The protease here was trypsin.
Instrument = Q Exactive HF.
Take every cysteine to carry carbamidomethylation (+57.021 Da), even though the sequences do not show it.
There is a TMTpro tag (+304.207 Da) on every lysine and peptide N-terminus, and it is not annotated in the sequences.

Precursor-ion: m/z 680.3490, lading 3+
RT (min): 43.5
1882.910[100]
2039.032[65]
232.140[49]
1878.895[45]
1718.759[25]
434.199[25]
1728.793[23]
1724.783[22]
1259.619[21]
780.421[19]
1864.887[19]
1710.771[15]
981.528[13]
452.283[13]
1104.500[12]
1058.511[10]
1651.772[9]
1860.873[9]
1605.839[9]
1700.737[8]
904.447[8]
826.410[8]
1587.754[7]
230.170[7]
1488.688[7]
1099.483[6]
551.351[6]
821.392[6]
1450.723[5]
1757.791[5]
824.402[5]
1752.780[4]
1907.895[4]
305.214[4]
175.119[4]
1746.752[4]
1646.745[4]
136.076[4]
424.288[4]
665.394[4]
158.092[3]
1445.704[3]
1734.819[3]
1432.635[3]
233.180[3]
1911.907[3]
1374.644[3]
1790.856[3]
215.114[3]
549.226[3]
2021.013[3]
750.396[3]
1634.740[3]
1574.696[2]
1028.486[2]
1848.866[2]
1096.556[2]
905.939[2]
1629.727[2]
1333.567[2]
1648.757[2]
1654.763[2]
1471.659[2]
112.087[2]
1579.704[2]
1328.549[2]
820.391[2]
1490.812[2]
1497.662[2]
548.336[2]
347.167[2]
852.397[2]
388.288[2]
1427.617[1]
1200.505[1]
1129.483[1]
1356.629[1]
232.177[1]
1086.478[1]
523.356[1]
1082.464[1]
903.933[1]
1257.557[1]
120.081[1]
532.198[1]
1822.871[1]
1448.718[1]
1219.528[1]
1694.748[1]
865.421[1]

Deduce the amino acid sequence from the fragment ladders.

Precursor m/z = 680.3490, charge = 3+, neutral mass = 2038.025 Da.

The y series is read from the C-terminus and starts from water plus a proton (19.018):
y1 175.119: +156.101 = R
y2 232.140: +57.021 = G
y3 347.167: +115.027 = D
y4 434.199: +87.032 = S
y5 549.226: +115.027 = D
y6 981.528: +432.302 = K(+304.21)
y7 1096.556: +115.028 = D
y8 1259.619: +163.063 = Y
y9 1374.644: +115.025 = D
y10 1488.688: +114.044 = N
y11 1587.754: +99.066 = V
Last y ion to MH+: 451.28 = F with the terminal +304.21

Start at 1.007 (a proton) and follow the b series from the N-terminus:
b1 452.283: +451.276 = F with the terminal +304.21
b2 551.351: +99.068 = V
b3 665.394: +114.043 = N
b4 780.421: +115.027 = D
b6 1058.511: +278.090 = a gap (could be D + Y, or F + M, or M + M(+15.99), in either order)
b7 1490.812: +432.301 = K(+304.21)
b8 1605.839: +115.027 = D

FVNDYDKDSDGR matches; calculated mass 2038.025 Da.

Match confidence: confident
Assignments:
y1 +R	175.119
y2 +G	232.140
y3 +D	347.167
y4 +S	434.199
y5 +D	549.226
y6 +K	981.528
y7 +D	1096.556
y8 +Y	1259.619
y9 +D	1374.644
y10 +N	1488.688
y11 +V	1587.754
b1 +F	452.283
b2 +V	551.351
b3 +N	665.394
b4 +D	780.421
b6 +YD	1058.511
b7 +K	1490.812
b8 +D	1605.839
b10^2+ +SD	904.447
y1-17	158.092
y2-17	215.114
y5-17	532.198
y9-18	1356.629
y10-17	1471.659
b10-17	1790.856
a1	424.288
a2	523.356
precursor	2039.032
internal-DKDS	750.396
imm(R-17)	112.087
imm(F)	120.081
imm(Y)	136.076
intact tag	305.214